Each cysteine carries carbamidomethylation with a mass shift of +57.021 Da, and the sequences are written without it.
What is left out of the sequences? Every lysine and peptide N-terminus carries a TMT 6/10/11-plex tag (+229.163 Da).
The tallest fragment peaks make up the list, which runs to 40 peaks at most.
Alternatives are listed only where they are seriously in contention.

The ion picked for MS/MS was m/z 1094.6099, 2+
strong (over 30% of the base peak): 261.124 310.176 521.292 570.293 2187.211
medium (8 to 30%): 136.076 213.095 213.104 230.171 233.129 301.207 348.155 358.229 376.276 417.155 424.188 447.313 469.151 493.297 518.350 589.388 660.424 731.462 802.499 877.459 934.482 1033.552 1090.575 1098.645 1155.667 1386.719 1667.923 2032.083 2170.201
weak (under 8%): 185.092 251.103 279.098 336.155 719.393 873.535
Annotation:
mz,ion
376.28,y1
447.31,y2
518.35,y3
589.39,y4
660.42,y5
731.46,y6
802.50,y7
873.54,y8
1098.65,y10
1155.67,y11
1667.92,y17
301.21,b1
358.23,b2
521.29,b3
719.39,b5
877.46,b7
934.48,b8
1033.55,b9
1090.58,b10
1386.72,b13
493.30,a3
233.13,int(YP-CO)
261.12,int(YP)
136.08,imm Y
230.17,whole tag
Proposed peptide: AGYPTGTGVGPQAAAAAAAK
Conf.: 99%
Lower-ranked matches: none in contention
Modifications: only the fixed ones
Molecular formula: C91[13C]8H160N24[15N]2O29
Calculated monoisotopic mass: 2187.2054 Da
Precursor error: -0.1 ppm
Intensity explained: 61%
Backbone bonds with an ion: 16 of 19
Organism: Homo sapiens
Observed mass: 2187.205 Da
Order not fixed by the main ion series: P4-T5, G6-T7, P11-Q12

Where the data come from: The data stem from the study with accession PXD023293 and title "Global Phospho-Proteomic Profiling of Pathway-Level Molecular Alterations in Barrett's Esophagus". The specimen is from Homo sapiens. Sample details: material: esophageal biopsy; multiplexed: Barrett's esophagus, paired adjacent normal and non-Barrett's control biopsies. Protease: trypsin. Spectra from Q Exactive HF-X. Charge deconvolution was applied to those fragments whose charge was readable.